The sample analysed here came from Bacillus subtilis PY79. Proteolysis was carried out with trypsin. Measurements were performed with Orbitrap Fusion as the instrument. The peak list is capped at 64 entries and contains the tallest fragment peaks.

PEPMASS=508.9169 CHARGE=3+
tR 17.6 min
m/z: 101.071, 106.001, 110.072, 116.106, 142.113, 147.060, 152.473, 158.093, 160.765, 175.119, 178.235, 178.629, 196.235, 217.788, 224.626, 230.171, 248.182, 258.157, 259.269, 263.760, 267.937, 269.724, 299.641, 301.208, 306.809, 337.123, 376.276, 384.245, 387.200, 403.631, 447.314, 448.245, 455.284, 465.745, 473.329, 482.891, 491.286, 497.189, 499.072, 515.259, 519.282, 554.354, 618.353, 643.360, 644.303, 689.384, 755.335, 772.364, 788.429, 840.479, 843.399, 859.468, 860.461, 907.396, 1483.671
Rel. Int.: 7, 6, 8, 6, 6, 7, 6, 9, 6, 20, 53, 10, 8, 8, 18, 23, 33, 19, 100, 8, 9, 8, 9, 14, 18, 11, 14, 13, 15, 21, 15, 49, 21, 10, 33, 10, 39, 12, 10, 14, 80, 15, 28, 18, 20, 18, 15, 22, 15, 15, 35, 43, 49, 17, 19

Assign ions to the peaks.
y1 (175.119), y7 (907.396), b1 (301.208), b2 (448.245), b3 (519.282), b4 (618.353), b5 (689.384), y1-NH3 (158.093), y2-CH4SO (258.157), y3-CH4SO (387.200), y4-CH4SO (515.259), y5-CH4SO (644.303), y6-CH4SO (772.364), y7-CH4SO (843.399), b2-CH4SO (384.245), b3-CH4SO (455.284), b4-CH4SO (554.354), a3 (491.286), Q immonium (101.071), tag ion (230.171)

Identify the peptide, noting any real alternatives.
[TMT6plex]-AM[Oxidation]AVAQEQEM[Oxidation]R [firm]

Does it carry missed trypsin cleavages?
No.

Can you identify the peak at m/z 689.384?
m/z 689.384 represents b5, namely the first 5 residues (AMAVA), charge 1+.

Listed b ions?
b1, b2, b3, b4 and b5.

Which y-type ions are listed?
y1 and y7.